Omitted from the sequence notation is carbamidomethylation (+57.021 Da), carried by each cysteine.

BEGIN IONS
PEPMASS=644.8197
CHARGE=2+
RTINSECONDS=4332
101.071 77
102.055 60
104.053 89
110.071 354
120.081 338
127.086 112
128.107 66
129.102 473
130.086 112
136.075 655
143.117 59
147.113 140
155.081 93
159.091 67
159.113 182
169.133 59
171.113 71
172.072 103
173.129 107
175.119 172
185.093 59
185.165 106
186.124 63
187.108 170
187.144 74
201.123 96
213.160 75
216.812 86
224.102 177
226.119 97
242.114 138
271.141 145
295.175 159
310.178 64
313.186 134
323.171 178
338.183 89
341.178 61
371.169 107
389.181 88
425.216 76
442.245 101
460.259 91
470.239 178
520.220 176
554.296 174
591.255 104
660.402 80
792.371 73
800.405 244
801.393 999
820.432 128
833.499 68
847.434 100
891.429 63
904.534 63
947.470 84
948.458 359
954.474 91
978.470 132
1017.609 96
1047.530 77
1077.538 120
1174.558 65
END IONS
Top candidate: none found

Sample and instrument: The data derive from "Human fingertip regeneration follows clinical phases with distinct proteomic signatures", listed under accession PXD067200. Sample organism: Homo sapiens. Recorded for this sample: material: wound fluid; clinical group: fingertip amputation wound; treatment: silicone finger cap. Digestion enzyme: trypsin. The spectra were recorded on Q Exactive HF.